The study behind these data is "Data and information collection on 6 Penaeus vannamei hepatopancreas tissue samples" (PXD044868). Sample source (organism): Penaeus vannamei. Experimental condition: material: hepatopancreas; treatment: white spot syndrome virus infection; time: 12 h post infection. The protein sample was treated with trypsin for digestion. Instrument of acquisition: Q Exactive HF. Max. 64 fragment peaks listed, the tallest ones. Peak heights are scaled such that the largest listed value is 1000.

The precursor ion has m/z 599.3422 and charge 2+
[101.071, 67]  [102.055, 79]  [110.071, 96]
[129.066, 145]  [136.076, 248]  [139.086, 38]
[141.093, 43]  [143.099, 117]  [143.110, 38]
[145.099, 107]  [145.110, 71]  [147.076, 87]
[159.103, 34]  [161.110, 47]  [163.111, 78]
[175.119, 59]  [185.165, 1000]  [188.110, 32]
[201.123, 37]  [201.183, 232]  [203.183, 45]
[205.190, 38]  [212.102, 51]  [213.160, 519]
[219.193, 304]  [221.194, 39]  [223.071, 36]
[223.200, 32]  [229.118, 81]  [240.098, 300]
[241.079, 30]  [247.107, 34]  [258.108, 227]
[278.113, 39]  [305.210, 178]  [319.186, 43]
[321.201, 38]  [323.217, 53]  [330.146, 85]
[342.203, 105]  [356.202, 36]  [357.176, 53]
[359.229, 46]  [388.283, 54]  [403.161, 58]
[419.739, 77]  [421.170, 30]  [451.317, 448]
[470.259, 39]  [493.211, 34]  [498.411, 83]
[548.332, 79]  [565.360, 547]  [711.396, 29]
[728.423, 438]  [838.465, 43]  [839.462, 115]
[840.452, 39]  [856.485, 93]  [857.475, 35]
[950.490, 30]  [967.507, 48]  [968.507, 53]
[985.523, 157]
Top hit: LVEQYNK(+304.21)
ID confidence: very strong
Modifications: an iTRAQ 8-plex tag on K7
Calculated monoisotopic mass: 1196.6708 Da
Matched intensity: 67%
Bond coverage: 5 of 6
From protein: Putative E1b-55kD-associated protein (C7M84_014819, A0A3R7SMF4)
Position in protein: 733-739
Protein's organism: Penaeus vannamei
Neutral mass: 1196.670 Da
Stretches of unproven order: L1-V2
Annotated peaks: 101.071 (immonium Q); 102.055 (immonium E); 136.076 (immonium Y); 185.165 (a2); 201.123 (internal VE-CO); 213.160 (b2); 229.118 (internal VE); 240.098 (internal EQ-H2O); 258.108 (internal EQ); 278.113 (internal YN); 305.210 (intact tag); 342.203 (b3); 357.176 (internal VEQ); 403.161 (internal EQY-H2O); 421.170 (internal EQY); 451.317 (y1); 470.259 (b4); 548.332 (y2-NH3); 565.360 (y2); 711.396 (y3-NH3); 728.423 (y3); 838.465 (y4-H2O); 839.462 (y4-NH3); 856.485 (y4); 967.507 (y5-H2O); 968.507 (y5-H2O 13C); 985.523 (y5)